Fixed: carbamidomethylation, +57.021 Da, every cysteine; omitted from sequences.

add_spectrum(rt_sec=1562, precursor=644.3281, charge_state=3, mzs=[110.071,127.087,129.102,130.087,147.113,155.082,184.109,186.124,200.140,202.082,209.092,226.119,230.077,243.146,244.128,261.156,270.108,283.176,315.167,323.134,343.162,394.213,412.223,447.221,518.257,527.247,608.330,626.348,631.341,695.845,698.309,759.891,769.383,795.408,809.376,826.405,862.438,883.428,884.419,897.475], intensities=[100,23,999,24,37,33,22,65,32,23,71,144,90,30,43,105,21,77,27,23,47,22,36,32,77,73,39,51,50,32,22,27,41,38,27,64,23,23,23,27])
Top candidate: NDIAKANGTTADKIAADNK
How sure: probable
Formula: C79H135N25O31; Calculated monoisotopic mass: 1929.9756 Da; Precursor mass error: -6.8 ppm; Cleavages seen: 7 of 18; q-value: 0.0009; Protein: Immunoglobulin G-binding protein A (spa, P38507); Position in protein: 424-442; Protein's organism: Staphylococcus aureus; Order not fixed by the main ion series: N1-D2, A4-K13, A16-D17
Assignments: 147.113 is y1 | 261.156 is y2 | 447.221 is y4 | 518.257 is y5 | 631.341 is y6 | 230.077 is b2 | 343.162 is b3 | 129.102 is y1-18 | 130.087 is y1-17 | 243.146 is y2-18 | 244.128 is y2-17 | 202.082 is a2 | 315.167 is a3

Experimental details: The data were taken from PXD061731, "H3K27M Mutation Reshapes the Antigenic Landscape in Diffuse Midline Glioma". The biological material was derived from Homo sapiens. Recorded for this sample: strain: BT245; material: cells; genotype: H3K27M knockout (mutant H3F3A allele disrupted); health: diffuse midline glioma, H3K27-altered; treatment: untreated; medium: tumour stem medium; extract: HLA class I immunoprecipitation (W6/32). Note that the peptides were measured with no protease digestion. The instrument was Orbitrap Exploris 480, and the fragmentation method was HCD.